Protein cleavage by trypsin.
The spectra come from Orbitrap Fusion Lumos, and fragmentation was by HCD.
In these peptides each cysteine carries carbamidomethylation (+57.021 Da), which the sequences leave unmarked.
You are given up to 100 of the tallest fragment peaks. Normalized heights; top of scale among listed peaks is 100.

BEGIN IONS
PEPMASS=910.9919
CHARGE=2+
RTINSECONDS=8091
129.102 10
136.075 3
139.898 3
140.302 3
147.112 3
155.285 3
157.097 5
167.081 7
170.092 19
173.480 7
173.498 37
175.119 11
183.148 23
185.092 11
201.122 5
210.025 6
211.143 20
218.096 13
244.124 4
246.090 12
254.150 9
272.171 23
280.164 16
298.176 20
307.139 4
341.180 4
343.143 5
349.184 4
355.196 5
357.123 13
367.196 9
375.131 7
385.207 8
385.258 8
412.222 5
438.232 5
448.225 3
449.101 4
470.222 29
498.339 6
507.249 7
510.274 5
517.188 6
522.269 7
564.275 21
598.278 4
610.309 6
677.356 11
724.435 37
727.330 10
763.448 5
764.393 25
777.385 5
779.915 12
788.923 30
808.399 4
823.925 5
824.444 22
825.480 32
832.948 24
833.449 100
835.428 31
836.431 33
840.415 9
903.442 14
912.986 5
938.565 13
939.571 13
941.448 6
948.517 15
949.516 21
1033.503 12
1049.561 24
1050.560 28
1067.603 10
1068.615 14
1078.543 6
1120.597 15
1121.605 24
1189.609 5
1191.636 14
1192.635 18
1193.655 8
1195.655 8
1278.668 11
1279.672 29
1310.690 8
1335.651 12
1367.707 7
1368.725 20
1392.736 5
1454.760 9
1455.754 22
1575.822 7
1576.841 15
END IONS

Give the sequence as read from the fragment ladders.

The precursor ion at m/z 910.9919 carries charge 2+, so its neutral mass is 1819.969 Da.

y-ion series, C-terminus onward, starting at 19.018 (water plus a proton):
y1 175.119: +156.101 = R
y2 272.171: +97.052 = P
y3 385.258: +113.087 = L/I
y4 498.339: +113.081 = L/I
y6 724.435: +226.096 = a gap, perhaps E + P
y7 825.480: +101.045 = T
y8 938.565: +113.085 = L/I
y9 1067.603: +129.038 = E
y10 1195.655: +128.052 = Q
y11 1310.690: +115.035 = D
y12 1367.707: +57.017 = G
Subtract the last y ion from the whole peptide (MH+): 453.27 = residues left unassigned

Beginning at a proton (1.007), read the b ions from the N-terminus:
b? 157.097: +156.090 = a gap, perhaps R, or G + V
b? 254.150: +97.053 = P

Given the precursor mass, the b ion at 254.150 and the y ion at 1367.707 break bonds that are 200.13 apart: a gap, perhaps L/I + S, or T + V

Partial sequence: (156.090 Da)P(200.13 Da)GDQELT(226.096 Da)LLPR. L = Leu or Ile.

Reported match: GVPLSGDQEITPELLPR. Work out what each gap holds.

Gap 156.090 -> GV (156.090)
Gap 200.13 -> LS (200.116)
Gap 226.096 -> PE (226.095)
Peptide mass: 1819.968 Da (calculated).

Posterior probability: 99%
Peak assignments:
- 175.119: y1
- 272.171: y2
- 385.258: y3
- 498.339: y4
- 724.435: y6
- 825.480: y7
- 938.565: y8
- 1067.603: y9
- 1195.655: y10
- 1310.690: y11
- 1367.707: y12
- 1454.760: y13
- 832.948: y15++
- 157.097: b2
- 254.150: b3
- 129.102: a2
- 939.571: y8 iso1
Probably mixed in: NMPSLSAATLASLGGTSSR [z=2] - b2 246.090, b3 343.143, y3 349.184, y5 507.249, y6 564.275, y7 677.356, y8 764.393, y9 835.428, y11 1049.561, y12 1120.597, y13 1191.636, y14 1278.668, y17 1575.822